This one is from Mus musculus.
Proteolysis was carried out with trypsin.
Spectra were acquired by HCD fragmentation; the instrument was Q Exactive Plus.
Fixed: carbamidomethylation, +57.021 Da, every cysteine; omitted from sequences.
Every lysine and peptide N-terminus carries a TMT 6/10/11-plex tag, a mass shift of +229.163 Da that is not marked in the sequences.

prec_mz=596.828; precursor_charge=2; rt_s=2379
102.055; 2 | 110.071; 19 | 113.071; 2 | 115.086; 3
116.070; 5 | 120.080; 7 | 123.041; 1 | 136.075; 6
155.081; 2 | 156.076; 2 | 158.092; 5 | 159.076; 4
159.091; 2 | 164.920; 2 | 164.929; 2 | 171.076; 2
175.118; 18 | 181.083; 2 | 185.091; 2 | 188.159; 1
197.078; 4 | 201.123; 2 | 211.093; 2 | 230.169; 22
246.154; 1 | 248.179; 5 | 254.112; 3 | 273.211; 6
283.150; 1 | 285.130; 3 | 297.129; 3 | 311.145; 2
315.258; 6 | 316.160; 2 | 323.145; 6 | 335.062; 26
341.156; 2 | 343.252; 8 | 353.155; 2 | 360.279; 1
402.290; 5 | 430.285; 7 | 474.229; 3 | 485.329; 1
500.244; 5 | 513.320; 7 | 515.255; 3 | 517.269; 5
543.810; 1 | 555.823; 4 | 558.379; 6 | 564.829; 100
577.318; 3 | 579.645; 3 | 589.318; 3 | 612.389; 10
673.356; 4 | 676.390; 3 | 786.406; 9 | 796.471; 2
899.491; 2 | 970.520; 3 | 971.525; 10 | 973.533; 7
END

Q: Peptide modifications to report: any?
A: Yes. Present: oxidation on M3.

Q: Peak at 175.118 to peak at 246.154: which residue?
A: The two peaks differ by 71.036; this matches alanine (A), residue mass 71.037.

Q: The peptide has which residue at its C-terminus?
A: R (arginine).

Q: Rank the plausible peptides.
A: LSM(ox)VPSSAR
Match probability: 0.99
Also possible: nothing close

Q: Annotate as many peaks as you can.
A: 564.829 is p-CH4SO^2, 230.169 is tag ion, 175.118 is y1, 612.389 is b4-CH4SO, 786.406 is y8-CH4SO, 343.252 is b1, 430.285 is b2, 513.320 is b3-CH4SO, 315.258 is a1, 500.244 is y5-NH3, 158.092 is y1-NH3, 517.269 is y5, 402.290 is a2, 676.390 is b4, 577.318 is b3, 316.160 is y3-NH3, 796.471 is b6-CH4SO, 246.154 is y2

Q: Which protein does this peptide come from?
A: FAD synthase (Flad1, Q8R123), residues 125 to 133.